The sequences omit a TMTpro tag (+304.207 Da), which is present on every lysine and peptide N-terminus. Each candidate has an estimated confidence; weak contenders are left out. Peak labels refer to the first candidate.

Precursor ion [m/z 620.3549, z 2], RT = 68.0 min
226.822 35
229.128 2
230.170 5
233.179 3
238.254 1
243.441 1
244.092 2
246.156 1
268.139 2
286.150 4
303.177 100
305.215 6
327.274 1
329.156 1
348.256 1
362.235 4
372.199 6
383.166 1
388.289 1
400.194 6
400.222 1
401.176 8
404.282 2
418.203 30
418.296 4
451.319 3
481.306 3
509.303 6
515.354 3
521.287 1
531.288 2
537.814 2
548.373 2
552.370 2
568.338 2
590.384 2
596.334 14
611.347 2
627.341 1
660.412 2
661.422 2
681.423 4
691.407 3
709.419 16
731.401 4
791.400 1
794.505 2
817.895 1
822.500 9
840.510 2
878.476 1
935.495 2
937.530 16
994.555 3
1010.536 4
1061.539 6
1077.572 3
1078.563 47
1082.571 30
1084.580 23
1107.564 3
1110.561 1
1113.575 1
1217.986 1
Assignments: 303.177 (y3) | 418.203 (y4) | 937.530 (b6) | 709.419 (b4) | 596.334 (b3) | 822.500 (b5) | 401.176 (y4-NH3) | 400.194 (y4-H2O) | 509.303 (b2) | 305.215 (tag ion) | 681.423 (a4) | 362.235 (b1) | 286.150 (y3-NH3) | 731.401 (y7) | 481.306 (a2) | 994.555 (b7) | 691.407 (b4-H2O) | 611.347 (precursor-H2O^2+) | 229.128 (y2-NH3) | 568.338 (a3) | 531.288 (y5) | 794.505 (a5) | 244.092 (int N[Deamidated]GA) | 878.476 (y8) | 246.156 (y2) | 627.341 (y6-NH3)
Top candidate: GFSLLN[Deamidated]GAR (secure)
Modifications: deamidation on N6
Matched intensity: 54%
Cleavages seen: 7 of 8
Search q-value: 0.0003
From protein: Predicted exonuclease of the beta-lactamase family (Bd2036, Q6MLH4)
Residues: 364-372
Protein's organism: Bdellovibrio bacteriovorus

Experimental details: Proteins were cut into peptides with trypsin. The spectra were recorded on Orbitrap Fusion Lumos.